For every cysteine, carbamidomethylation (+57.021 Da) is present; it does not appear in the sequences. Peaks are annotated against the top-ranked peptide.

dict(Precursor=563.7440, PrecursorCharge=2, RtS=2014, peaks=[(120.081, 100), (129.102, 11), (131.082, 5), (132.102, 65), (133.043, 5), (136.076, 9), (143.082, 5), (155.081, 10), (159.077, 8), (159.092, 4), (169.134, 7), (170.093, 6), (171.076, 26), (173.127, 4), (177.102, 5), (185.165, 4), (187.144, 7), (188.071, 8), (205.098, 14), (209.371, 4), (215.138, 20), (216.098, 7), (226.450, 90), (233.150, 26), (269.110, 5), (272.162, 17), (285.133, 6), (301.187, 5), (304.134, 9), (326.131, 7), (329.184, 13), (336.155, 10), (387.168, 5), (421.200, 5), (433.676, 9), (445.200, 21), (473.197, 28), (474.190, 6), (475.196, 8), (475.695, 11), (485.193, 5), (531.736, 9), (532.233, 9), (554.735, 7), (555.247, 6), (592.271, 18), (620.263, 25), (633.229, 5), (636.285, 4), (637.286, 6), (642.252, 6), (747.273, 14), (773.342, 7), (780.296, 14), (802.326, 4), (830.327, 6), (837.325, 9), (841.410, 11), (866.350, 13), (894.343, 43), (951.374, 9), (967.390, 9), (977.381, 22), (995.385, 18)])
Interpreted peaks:
ion	m/z
y1	132.10
y2	233.15
b2	205.10
b4	473.20
b5	620.26
b6	780.30
b7	837.33
b8	894.34
b9	995.39
y2-H2O	215.14
y3-H2O	272.16
y4-H2O	329.18
y6-H2O	636.29
y7-H2O	773.34
y7-H2O++	387.17
b9-H2O	977.38
a2	177.10
a4	445.20
a5	592.27
a8	866.35
a9	967.39
parent-H2O++	554.74
internal GT-CO	131.08
internal GT	159.08
internal GGT	216.10
internal HF	285.13
internal GMH	326.13
immonium F	120.08
immonium C(cam)	133.04
Candidate: FGMHFCGGTL
Probability: 0.99
PTMs: only the fixed ones
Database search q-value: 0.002
Protein match: Plasminogen (PLG, P00747)
Location: 602-611
Cleavage: one end was not made by the enzyme
Residues whose order the peaks leave open: F1-G2, M3-H4

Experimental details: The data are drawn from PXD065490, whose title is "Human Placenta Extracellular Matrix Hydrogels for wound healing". The sample was sourced from Homo sapiens. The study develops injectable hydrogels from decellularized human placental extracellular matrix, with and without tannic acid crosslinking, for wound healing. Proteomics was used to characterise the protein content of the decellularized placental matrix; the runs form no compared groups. Experimental condition: material: decellularized placental extracellular matrix. Digestion of the proteins employed trypsin. The spectra were recorded on Orbitrap Exploris 480.